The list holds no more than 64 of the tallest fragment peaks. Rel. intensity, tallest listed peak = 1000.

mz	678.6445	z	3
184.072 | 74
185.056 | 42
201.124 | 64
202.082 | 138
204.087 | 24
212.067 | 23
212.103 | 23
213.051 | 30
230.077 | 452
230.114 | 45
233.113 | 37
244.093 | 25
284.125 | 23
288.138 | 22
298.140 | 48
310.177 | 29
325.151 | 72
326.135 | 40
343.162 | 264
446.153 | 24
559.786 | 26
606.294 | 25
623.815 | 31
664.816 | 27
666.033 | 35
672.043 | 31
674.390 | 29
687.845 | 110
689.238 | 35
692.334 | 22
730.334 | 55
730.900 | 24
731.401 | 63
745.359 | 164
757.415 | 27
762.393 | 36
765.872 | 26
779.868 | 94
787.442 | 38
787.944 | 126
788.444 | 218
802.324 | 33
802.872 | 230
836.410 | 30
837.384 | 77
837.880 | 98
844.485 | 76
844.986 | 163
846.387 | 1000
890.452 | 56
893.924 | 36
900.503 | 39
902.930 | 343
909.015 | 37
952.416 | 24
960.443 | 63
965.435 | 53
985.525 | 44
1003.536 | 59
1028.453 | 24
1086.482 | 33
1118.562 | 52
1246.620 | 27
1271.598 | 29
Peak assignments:
233.113,y2
606.294,y6
762.393,y7
890.452,y8
1003.536,y9
1118.562,y10
559.786,y10^2
1246.620,y11
623.815,y11^2
687.845,y12^2
745.359,y13^2
802.872,y14^2
846.387,y15^2
902.930,y16^2
960.443,y17^2
230.077,b2
343.162,b3
985.525,y9-18
837.384,y15-18^2
837.880,y15-17^2
893.924,y16-18^2
212.067,b2-18
213.051,b2-17
325.151,b3-18
326.135,b3-17
202.082,a2
201.124,int. IS
244.093,int. DQ
288.138,int. GMV
446.153,int. SDDQ
Best match: NDISDDQQDIQRGKGMVD
Confidence: very strong, 99%
Mods: none
Elemental formula: C80H132N26O34S
Monoisotopic mass: 2032.9120 Da
Precursor error: -0.2 ppm
Share of listed intensity explained: 68%
Backbone bonds with an ion: 13 of 17
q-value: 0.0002
Order not fixed by the main ion series: G13-M16, V17-D18

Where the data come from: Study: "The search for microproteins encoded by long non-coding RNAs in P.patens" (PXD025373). The sample derives from Physcomitrium patens. Sample details: material: gametophore; extract: endogenous peptides. Protease digestion: not performed. Acquisition: HCD on Q Exactive HF.